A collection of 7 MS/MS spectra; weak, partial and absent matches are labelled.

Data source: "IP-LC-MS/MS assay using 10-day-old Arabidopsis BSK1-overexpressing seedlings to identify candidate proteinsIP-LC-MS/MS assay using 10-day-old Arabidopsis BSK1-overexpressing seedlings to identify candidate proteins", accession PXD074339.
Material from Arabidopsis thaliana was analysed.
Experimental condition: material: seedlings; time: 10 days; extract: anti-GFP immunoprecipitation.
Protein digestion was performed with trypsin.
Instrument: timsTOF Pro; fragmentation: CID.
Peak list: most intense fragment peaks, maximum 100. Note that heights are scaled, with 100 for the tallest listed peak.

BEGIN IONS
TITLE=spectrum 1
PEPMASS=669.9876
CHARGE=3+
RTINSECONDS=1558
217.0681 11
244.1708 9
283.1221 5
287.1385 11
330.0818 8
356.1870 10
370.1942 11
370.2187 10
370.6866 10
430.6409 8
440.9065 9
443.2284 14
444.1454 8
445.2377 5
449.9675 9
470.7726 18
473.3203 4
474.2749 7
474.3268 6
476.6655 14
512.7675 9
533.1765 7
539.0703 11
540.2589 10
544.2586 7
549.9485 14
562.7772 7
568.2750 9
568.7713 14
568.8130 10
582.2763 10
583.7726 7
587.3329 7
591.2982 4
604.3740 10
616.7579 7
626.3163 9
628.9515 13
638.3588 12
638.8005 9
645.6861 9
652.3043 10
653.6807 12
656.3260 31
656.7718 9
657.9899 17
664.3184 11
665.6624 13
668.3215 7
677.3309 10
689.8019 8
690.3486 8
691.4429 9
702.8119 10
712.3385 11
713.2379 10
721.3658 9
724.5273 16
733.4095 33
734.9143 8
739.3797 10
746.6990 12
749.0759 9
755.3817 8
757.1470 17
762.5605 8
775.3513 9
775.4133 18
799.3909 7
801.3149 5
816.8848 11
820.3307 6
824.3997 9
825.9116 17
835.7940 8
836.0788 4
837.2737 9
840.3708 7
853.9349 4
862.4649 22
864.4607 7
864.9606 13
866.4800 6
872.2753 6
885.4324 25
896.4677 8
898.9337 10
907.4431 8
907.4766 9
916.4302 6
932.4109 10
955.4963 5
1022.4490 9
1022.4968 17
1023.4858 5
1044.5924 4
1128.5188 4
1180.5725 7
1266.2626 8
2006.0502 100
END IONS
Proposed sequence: GHYLNATAGTC[Carbamidomethyl]EEMIK[Carbamidomethyl]R
Match confidence: 0.15
Other contenders: GHYLNATAGTC[Carbamidomethyl]EEMLK[Carbamidomethyl]R, probability 0.15
The I/L forms fit the peaks equally well.
Matched peaks (best match): y3 (473.3203); y9-NH3²⁺ (582.2763); y4-NH3 (587.3329); y4 (604.3740); b6 (656.3260); precursor-NH3³⁺ (664.3184); y11-NH3²⁺ (668.3215); b13²⁺ (702.8119); y12²⁺ (712.3385); y5 (733.4095); y14²⁺ (825.9116); y6 (862.4649); b9 (885.4324); y15-NH3²⁺ (898.9337); y15²⁺ (907.4431); y7 (1022.4968); b11-H2O (1128.5188); y9 (1180.5725)

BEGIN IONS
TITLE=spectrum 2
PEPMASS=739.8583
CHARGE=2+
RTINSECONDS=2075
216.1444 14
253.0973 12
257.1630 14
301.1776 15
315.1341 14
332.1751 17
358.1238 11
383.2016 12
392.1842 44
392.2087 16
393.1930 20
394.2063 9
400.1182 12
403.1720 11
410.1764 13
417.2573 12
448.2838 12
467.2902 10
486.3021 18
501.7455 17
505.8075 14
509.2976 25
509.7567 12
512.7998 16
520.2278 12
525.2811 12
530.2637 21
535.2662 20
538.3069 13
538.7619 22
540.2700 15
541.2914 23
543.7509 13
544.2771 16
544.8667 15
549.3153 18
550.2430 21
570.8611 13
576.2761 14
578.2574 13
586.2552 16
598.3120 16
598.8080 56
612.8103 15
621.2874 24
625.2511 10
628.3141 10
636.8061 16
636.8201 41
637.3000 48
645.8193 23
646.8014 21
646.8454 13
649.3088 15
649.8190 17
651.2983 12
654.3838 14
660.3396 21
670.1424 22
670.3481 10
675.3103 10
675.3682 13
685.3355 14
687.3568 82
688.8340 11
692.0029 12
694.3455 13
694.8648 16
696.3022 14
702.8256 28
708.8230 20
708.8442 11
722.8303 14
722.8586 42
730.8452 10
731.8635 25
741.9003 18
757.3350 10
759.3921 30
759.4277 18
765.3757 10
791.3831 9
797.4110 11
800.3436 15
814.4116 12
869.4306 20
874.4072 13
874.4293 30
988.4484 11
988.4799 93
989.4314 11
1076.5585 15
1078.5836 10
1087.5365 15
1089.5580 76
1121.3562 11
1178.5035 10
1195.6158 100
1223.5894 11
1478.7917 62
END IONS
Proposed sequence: DLYVNDAFGTAHR
Match confidence: 0.65
Matched peaks: b3 (392.1842); y10-H2O²⁺ (535.2662); y5 (541.2914); y10²⁺ (544.2771); y6-H2O (670.3481); precursor-H2O²⁺ (730.8452); y7 (759.3921); y8 (874.4072); y9 (988.4484); y10 (1087.5365)

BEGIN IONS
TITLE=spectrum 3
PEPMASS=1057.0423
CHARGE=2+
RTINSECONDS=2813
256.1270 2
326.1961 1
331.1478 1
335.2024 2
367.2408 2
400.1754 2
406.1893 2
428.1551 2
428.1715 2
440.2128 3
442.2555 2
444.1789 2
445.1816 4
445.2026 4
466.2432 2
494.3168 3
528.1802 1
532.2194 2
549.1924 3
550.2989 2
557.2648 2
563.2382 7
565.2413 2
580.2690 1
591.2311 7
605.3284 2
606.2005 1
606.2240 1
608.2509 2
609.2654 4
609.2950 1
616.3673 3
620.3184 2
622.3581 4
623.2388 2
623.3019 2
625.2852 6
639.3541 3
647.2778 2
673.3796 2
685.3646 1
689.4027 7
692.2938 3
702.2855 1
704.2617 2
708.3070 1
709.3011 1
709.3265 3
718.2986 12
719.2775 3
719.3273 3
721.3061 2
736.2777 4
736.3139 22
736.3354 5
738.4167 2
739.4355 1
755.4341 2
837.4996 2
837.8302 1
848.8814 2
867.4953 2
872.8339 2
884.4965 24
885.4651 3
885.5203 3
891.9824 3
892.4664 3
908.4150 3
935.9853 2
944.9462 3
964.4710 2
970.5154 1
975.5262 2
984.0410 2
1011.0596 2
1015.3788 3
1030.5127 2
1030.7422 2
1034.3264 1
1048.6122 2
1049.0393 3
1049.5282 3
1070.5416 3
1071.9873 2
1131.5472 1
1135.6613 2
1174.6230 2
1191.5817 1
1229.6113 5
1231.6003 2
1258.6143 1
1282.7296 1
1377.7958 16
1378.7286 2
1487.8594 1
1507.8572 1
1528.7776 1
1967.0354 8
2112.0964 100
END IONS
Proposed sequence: C[Carbamidomethyl]GINYQPPTVVPGGDLAKVQ
Match confidence: 0.70
Matched peaks: b3 (331.1478); b4-NH3 (428.1551); b4 (445.1816); b5-NH3 (591.2311); b5 (608.2509); y6 (673.3796); y14²⁺ (689.4027); b6-H2O (718.2986); b6-NH3 (719.2775); b6 (736.3139); y9 (884.4965); y17²⁺ (891.9824); b11 (1229.6113); y14 (1377.7958); y15-H2O (1487.8594); b19 (1967.0354)

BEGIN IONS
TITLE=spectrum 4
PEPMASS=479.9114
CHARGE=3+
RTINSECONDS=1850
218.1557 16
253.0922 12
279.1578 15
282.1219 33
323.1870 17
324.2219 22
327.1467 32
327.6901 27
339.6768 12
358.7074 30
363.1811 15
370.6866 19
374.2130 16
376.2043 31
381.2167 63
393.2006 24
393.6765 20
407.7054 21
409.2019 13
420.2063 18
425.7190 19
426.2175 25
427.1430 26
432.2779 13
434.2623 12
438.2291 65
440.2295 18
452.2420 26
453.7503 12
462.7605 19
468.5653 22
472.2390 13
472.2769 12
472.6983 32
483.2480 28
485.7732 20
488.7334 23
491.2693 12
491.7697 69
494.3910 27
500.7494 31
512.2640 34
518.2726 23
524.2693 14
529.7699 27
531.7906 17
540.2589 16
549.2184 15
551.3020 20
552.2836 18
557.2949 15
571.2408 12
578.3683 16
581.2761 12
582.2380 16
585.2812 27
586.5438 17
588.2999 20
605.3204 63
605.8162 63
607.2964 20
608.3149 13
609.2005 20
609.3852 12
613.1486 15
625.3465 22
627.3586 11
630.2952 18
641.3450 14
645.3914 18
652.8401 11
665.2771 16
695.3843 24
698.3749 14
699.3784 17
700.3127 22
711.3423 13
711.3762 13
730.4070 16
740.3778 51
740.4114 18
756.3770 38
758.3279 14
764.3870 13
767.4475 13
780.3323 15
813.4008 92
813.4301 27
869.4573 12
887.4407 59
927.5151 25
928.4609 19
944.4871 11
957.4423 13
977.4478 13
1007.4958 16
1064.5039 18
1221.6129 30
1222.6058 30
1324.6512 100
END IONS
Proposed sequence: IDHK[Carbamidomethyl]FDLMYAK
Match confidence: 0.35
Other contenders: IDH[Carbamidomethyl]KFDLMYAK, probability 0.30
The peaks do not settle the modification site.
Matched peaks (best match): y2 (218.1557); y6²⁺ (370.6866); y3 (381.2167); y4 (512.2640); b4 (551.3020); y9²⁺ (605.3204); y5-NH3 (608.3149); y5 (625.3465); b5 (698.3749); y6 (740.3778); b6 (813.4008); y7 (887.4407); y10 (1324.6512)

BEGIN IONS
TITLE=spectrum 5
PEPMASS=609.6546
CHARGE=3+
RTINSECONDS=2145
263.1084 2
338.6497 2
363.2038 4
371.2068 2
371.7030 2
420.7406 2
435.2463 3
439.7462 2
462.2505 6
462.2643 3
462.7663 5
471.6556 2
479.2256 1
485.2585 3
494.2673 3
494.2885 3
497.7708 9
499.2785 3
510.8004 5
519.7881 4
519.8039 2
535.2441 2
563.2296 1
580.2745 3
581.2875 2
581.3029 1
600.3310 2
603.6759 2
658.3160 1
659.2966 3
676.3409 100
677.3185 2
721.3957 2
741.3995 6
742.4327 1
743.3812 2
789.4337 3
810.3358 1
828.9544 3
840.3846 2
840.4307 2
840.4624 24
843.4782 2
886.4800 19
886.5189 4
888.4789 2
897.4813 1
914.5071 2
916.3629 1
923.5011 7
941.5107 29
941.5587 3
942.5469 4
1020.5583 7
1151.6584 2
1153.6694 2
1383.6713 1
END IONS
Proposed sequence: [Carbamidomethyl]-IGRIEDVTPIPTDSTR
Match confidence: 0.15
Other contenders: IGRIE[Carbamidomethyl]DVTPIPTDSTR, probability 0.10; IGRIED[Carbamidomethyl]VTPIPTDSTR, probability 0.10
The peaks do not settle the modification site.
Matched peaks (best match): y3 (363.2038); b6²⁺ (371.2068); b7²⁺ (420.7406); b8-H2O²⁺ (462.2505); y9-H2O²⁺ (485.2585); y9²⁺ (494.2673); b9²⁺ (519.7881); y6-H2O (658.3160); y6-NH3 (659.2966); y6 (676.3409); b6 (741.3995); y7 (789.4337); y15²⁺ (828.9544); b7 (840.4624); y8 (886.4800); b8-H2O (923.5011); b8 (941.5107); b9-H2O (1020.5583); b10 (1151.6584)

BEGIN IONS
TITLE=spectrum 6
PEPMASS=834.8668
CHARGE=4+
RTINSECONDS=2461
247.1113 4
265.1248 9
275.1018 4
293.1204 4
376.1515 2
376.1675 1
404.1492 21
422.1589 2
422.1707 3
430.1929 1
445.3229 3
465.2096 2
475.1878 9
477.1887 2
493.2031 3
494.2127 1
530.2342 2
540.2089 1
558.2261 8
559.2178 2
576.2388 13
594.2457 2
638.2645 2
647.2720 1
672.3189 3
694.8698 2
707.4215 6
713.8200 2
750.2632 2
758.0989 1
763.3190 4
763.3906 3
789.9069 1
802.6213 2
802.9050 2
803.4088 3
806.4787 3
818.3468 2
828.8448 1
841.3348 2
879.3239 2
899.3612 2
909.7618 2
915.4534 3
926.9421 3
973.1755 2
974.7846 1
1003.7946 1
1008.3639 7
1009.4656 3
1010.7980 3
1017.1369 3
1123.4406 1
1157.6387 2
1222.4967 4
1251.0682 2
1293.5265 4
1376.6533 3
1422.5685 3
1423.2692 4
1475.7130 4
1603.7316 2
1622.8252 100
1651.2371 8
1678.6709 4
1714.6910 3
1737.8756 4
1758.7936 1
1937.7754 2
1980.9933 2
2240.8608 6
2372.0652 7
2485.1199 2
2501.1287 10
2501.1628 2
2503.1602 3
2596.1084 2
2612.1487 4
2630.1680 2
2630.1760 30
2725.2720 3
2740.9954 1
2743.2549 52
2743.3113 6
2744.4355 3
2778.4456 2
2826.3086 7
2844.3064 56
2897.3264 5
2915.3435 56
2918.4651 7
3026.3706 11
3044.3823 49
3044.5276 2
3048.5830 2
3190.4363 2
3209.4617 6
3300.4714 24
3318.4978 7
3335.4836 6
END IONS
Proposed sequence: EYEATLEEC[Carbamidomethyl]C[Carbamidomethyl]AKDDPHAC[Carbamidomethyl]YSTVFDK[Carbamidomethyl]LK
Match confidence: 0.65
Other contenders: EYEATLEEC[Carbamidomethyl]C[Carbamidomethyl]AKDDPHAC[Carbamidomethyl]YSTVFDKLK[Carbamidomethyl], probability 0.05
The peaks do not settle the modification site.
Matched peaks (best match): a2 (265.1248); b2 (293.1204); b3-H2O (404.1492); b3 (422.1589); y3 (445.3229); b4-H2O (475.1878); b4 (493.2031); b5-H2O (576.2388); b5 (594.2457); y5 (707.4215); y12²⁺ (763.3906); y26⁴⁺ (802.6213); y13-H2O²⁺ (802.9050); y13-NH3²⁺ (803.4088); y6 (806.4787); y15²⁺ (926.9421); y9 (1157.6387); y20²⁺ (1251.0682); y13 (1622.8252); b14 (1714.6910); y16 (1980.9933); y19 (2372.0652); y20 (2501.1287); y21-H2O (2612.1487); y21 (2630.1680); y22-H2O (2725.2720); y22 (2743.2549); y23-H2O (2826.3086); y23 (2844.3064); y24-H2O (2897.3264); y24 (2915.3435); y25-H2O (3026.3706); y25 (3044.3823); y26-NH3 (3190.4363)

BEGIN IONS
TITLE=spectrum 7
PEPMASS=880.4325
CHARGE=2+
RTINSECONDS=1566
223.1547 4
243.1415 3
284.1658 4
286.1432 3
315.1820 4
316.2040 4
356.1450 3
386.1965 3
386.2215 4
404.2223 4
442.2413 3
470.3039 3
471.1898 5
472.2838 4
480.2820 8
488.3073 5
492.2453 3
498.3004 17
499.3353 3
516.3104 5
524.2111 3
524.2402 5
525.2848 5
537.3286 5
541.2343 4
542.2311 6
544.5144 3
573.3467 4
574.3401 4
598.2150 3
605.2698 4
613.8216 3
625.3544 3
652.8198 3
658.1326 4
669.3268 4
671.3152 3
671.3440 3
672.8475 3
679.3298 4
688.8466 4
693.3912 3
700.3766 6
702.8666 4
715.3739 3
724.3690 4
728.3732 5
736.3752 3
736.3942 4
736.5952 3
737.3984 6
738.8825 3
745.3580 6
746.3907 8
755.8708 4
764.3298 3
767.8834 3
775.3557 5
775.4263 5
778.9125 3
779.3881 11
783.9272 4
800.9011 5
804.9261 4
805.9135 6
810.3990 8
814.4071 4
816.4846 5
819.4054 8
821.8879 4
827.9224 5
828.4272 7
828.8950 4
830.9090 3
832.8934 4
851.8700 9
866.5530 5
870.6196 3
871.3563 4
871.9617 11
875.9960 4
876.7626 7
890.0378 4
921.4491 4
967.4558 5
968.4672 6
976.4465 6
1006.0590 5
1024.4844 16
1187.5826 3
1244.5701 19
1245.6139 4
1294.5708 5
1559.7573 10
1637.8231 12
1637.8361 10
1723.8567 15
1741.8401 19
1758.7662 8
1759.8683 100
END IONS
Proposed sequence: VTTTIGYGSPNKANSYS
Match confidence: 0.99
Formula: C76H118N20O28; Backbone bonds with an ion: 11 of 16; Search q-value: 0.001; Termini: one end was not made by the enzyme
Matched peaks: b3-H2O (284.1658); y3 (356.1450); b5-H2O (498.3004); b5 (516.3104); y5-NH3 (524.2111); y5 (541.2343); y6 (669.3268); y13²⁺ (679.3298); b14²⁺ (702.8666); b7 (736.3942); b15²⁺ (746.3907); b16-NH3²⁺ (819.4054); y16-H2O²⁺ (821.8879); b16²⁺ (827.9224); b16²⁺ M+1 (828.4272); y16²⁺ (830.9090); y9 (967.4558); y9 M+1 (968.4672); y10 (1024.4844); y12 (1244.5701); y15 (1559.7573); b16-NH3 (1637.8231); precursor (1759.8683)